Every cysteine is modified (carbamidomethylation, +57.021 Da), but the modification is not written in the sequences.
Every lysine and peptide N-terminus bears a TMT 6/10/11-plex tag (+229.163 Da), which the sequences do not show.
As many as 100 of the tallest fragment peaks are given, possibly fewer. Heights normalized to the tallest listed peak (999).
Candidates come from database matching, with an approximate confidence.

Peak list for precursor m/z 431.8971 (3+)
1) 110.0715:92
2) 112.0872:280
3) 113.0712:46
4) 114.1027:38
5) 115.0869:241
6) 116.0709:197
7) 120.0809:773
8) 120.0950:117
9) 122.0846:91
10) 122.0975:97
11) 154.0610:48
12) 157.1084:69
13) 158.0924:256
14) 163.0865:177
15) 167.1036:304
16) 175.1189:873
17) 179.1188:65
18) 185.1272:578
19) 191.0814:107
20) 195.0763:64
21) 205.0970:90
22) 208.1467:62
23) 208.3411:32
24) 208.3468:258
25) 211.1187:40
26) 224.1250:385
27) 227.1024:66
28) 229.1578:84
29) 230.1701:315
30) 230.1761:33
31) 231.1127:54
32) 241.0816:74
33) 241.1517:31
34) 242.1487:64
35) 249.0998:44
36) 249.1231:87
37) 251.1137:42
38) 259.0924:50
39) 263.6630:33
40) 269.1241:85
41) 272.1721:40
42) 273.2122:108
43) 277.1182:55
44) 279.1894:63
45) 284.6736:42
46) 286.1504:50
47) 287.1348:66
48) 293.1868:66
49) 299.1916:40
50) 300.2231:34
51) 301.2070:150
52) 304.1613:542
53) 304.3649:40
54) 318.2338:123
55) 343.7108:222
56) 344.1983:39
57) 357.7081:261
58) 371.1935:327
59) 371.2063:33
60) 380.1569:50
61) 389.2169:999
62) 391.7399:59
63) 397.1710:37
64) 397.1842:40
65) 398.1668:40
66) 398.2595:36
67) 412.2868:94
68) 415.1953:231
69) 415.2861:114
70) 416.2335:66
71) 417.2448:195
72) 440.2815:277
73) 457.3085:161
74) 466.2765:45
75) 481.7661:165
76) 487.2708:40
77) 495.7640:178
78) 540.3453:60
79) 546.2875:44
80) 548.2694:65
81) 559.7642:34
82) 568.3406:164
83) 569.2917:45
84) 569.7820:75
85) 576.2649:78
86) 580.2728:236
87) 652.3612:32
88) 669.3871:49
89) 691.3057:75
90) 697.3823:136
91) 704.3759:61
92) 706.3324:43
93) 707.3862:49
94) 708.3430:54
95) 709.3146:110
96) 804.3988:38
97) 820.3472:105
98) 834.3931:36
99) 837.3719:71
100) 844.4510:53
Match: ARQEFEER (prob. 0.99)
Mods: only the fixed ones
Monoisotopic mass: 1292.6676 Da
Precursor error: +1.4 ppm
Explained intensity: 43%
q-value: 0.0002
From protein: Structural maintenance of chromosomes protein 1A (SMC1A, Q14683)
Protein's organism: Homo sapiens
Order not fixed by the main ion series: F5-E6
Fragment assignments: y1 = 175.1189; y2 = 304.1613; y4 = 580.2728; y5 = 709.3146; y6 = 837.3719; b1 = 301.2070; b2 = 457.3085; b2++ = 229.1578; b3++ = 293.1868; b4++ = 357.7081; b6++ = 495.7640; y1-H2O = 157.1084; y1-NH3 = 158.0924; y2-H2O = 286.1504; y2-NH3 = 287.1348; y3-H2O = 415.1953; y5-H2O = 691.3057; y6-NH3 = 820.3472; b2-NH3 = 440.2815; b3-NH3 = 568.3406; b3-NH3++ = 284.6736; b4-NH3 = 697.3823; b5-NH3 = 844.4510; a1 = 273.2122; immonium R-NH3 = 112.0872; immonium F = 120.0809; intact tag = 230.1701

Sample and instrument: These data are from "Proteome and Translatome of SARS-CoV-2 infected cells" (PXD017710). The sample was prepared from Homo sapiens. Conditions of this sample: run type: fraction series; material: cells; fraction: 1. Digestion enzyme: trypsin. The spectra come from Q Exactive HF, and fragmentation was by HCD.